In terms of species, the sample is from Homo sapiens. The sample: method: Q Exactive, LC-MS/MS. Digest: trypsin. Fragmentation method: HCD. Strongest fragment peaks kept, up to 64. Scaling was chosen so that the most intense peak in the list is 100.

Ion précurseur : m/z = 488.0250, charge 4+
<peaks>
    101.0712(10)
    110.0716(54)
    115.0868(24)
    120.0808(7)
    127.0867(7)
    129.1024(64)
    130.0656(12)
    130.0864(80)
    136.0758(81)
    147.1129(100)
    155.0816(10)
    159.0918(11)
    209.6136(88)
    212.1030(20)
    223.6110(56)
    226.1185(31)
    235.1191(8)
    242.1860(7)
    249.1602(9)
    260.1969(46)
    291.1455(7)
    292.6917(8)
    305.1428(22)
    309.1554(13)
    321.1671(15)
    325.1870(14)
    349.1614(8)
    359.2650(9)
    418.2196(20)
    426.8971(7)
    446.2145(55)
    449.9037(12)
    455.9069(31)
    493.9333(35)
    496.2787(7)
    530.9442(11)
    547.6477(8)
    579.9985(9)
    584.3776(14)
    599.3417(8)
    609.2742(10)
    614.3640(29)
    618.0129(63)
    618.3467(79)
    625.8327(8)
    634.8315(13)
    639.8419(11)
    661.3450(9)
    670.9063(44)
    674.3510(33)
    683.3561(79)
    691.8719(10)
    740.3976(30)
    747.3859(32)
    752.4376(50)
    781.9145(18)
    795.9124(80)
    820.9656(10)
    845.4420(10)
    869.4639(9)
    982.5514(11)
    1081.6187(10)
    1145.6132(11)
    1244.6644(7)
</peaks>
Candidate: PGGPHYILRWTSPQVIK - very strong
PTMs: none; Elemental formula: C92H141N25O22; Precursor mass error: +1.3 ppm; Share of listed intensity explained: 78%; Backbone bonds with an ion: 13 of 16; Protein match: Delta-1-pyrroline-5-carboxylate dehydrogenase, mitochondrial (ALDH4A1, P30038); Protein positions: 532-548; Organism: Homo sapiens; Order not shown by the fragments: L8-R9, W10-T11, P13-Q14
Fragment assignments: y1+ (147.1129), y2+ (260.1969), y3+ (359.2650), y5+ (584.3776), y5++ (292.6917), y10++ (614.3640), y11++ (670.9063), y12++ (752.4376), y13++ (820.9656), y13+++ (547.6477), y14+++ (579.9985), y16+++ (618.0129), b2+ (155.0816), b3+ (212.1030), b4+ (309.1554), b5+ (446.2145), b5++ (223.6110), b6+ (609.2742), b6++ (305.1428), b9++ (496.2787), b11++ (639.8419), b11+++ (426.8971), b12++ (683.3561), b12+++ (455.9069), b14++ (795.9124), b14+++ (530.9442), b15++ (845.4420), y1-H2O+ (129.1024), y1-NH3+ (130.0864), y2-H2O+ (242.1860), b4-H2O+ (291.1455), b12-H2O++ (674.3510), a2+ (127.0867), a5+ (418.2196), internal PQ (226.1185), internal PH (235.1191), internal PQV (325.1870), internal GGPH (349.1614), Imm-Q (101.0712), Imm-H (110.0716), Imm-Y (136.0758), Imm-W (159.0918), y16+++ 13C (618.3467)